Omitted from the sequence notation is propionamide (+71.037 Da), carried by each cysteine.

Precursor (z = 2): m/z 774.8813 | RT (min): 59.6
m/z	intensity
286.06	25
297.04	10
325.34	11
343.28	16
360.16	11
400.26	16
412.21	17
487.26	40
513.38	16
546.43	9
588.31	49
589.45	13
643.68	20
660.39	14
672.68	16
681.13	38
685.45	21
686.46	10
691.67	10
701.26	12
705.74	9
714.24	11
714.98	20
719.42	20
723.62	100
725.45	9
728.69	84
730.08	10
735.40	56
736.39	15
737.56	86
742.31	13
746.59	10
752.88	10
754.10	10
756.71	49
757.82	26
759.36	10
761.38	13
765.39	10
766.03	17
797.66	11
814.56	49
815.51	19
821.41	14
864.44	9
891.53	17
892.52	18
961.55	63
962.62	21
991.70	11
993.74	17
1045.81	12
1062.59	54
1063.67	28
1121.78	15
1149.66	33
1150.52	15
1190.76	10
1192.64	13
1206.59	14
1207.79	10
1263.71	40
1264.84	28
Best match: LNEAKEEFTSGGPLG
Assignment confidence: firm
Molecular formula: C67H105N17O25
Calculated mass: 1547.7468 Da
Error: +0.8 ppm
Bond coverage: 10 of 14
Source protein: Platelet-activating factor acetylhydrolase IB subunit beta (PAFAH1B1, P43034)
Organism: Homo sapiens
Precursor neutral mass: 1547.748 Da
Cleavage: one end was not made by the enzyme
Residues whose order the peaks leave open: L1-E3, A4-E6
Ion assignments: 737.56 = b14++, 961.55 = b8+, 735.40 = y8+, 1062.59 = b9+, 588.31 = y7+, 814.56 = b7+, 487.26 = y6+, 1263.71 = b12+, 681.13 = b13++, 1149.66 = b10+, 1264.84 = b12+ M+1, 1063.67 = b9+ M+1, 962.62 = b8+ M+1, 685.45 = b6+, 815.51 = b7+ M+1, 766.03 = precursor-H2O++, 400.26 = y5+, 343.28 = y4+, 1150.52 = b10+ M+1, 736.39 = y8+ M+1, 1206.59 = b11+, 1192.64 = y12+, 589.45 = y7+ M+1, 325.34 = y4-H2O+, 1207.79 = b11+ M+1, 686.46 = b6+ M+1, 864.44 = y9+

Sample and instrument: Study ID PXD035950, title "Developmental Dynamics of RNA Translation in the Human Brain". The sample was prepared from Homo sapiens. Sample details: material: neurons. Proteins were proteolysed with trypsin. Instrument used: LTQ Orbitrap Velos. Fragmentation used: CID. Expect fragment mass errors of up to 0.5 m/z.